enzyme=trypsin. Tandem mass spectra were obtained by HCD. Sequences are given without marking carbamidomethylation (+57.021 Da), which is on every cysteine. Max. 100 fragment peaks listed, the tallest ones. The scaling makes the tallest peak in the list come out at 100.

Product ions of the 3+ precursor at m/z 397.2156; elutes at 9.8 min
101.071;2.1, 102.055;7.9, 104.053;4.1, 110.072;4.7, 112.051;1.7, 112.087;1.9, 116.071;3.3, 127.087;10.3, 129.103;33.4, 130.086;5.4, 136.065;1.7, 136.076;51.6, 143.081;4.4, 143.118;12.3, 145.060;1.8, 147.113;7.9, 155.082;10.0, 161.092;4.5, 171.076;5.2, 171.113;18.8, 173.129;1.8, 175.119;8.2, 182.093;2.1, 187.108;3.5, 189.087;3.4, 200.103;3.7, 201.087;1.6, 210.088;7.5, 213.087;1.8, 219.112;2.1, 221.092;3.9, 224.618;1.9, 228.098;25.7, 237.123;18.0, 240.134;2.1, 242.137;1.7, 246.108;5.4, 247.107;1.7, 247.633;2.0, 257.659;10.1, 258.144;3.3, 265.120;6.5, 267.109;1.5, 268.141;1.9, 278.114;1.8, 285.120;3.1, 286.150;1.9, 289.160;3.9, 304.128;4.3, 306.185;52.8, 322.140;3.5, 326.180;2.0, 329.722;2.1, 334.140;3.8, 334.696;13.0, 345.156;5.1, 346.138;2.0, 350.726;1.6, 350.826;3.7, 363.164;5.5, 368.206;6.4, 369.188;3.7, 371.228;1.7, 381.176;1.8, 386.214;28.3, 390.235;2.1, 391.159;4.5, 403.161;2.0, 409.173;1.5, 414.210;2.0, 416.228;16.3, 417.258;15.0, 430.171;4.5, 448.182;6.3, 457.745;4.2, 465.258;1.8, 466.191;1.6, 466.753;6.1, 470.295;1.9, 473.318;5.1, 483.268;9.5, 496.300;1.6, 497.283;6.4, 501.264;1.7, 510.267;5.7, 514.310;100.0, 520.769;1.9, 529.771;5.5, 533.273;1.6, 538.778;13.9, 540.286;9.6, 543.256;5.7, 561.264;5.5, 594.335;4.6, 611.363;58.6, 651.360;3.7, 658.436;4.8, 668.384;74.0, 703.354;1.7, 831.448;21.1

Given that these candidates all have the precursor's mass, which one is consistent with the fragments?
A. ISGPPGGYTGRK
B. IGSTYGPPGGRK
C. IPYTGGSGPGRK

Final answer: B, IGSTYGPPGGRK. The matched b and y ions number 4 for A, 15 for B and 4 for C.

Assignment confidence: 99%
Fragment ions: 112.09: immonium R-NH3 | 127.09: internal GP-CO | 129.10: y1-H2O | 130.09: y1-NH3 | 136.08: immonium Y | 143.12: a2 | 145.06: internal GS | 147.11: y1 | 155.08: internal GP | 161.09: internal ST-CO | 171.08: internal ST-H2O | 171.11: b2 | 189.09: internal ST | 221.09: internal YG | 228.10: internal GST-H2O | 237.12: internal TY-CO | 240.13: b3-H2O | 246.11: internal GST | 247.11: internal TY-H2O | 257.66: y5 2+ | 258.14: b3 | 265.12: internal TY | 304.13: internal TYG-H2O | 306.19: y6 2+ | 322.14: internal TYG | 326.18: y7-NH3 2+ | 334.70: y7 2+ | 368.21: internal PGGR | 409.17: internal GSTY | 416.23: y8 2+ | 417.26: y4 | 457.75: y9-H2O 2+ | 465.26: internal PPGGR | 466.75: y9 2+ | 497.28: y5-NH3 | 501.26: y10-H2O 2+ | 510.27: y10 2+ | 514.31: y5 | 529.77: y11-H2O 2+ | 538.78: y11 2+ | 561.26: b6-H2O | 594.34: y6-NH3 | 611.36: y6 | 651.36: y7-NH3 | 668.38: y7 | 831.45: y8